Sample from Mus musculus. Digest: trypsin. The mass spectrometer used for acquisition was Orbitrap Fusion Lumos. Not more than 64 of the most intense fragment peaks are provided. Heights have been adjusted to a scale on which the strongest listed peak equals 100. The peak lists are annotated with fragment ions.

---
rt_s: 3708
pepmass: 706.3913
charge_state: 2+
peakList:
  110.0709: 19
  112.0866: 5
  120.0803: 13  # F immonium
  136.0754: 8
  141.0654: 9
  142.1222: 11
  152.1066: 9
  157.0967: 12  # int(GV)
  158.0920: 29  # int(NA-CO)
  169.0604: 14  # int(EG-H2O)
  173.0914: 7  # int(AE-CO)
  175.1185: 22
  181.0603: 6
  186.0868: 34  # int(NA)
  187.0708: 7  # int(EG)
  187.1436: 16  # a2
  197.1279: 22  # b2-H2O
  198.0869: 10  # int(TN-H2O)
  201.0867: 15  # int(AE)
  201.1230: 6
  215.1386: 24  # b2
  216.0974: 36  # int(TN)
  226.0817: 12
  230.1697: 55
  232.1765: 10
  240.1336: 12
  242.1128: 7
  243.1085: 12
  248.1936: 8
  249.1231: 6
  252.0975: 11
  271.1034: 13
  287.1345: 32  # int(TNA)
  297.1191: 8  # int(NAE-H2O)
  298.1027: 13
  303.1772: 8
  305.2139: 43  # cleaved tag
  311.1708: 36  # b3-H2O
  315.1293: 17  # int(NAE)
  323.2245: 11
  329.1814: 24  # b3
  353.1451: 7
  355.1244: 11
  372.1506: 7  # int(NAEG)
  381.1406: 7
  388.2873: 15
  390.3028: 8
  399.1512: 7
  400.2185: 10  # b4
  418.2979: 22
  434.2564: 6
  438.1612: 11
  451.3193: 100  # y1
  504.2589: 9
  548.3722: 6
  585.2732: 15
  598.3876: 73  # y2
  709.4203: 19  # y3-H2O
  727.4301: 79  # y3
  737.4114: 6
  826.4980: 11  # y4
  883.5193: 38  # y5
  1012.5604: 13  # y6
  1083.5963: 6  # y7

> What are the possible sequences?
LTNAEGVEFK[TMTpro], 0.99

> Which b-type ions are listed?
b2, b3 and b4.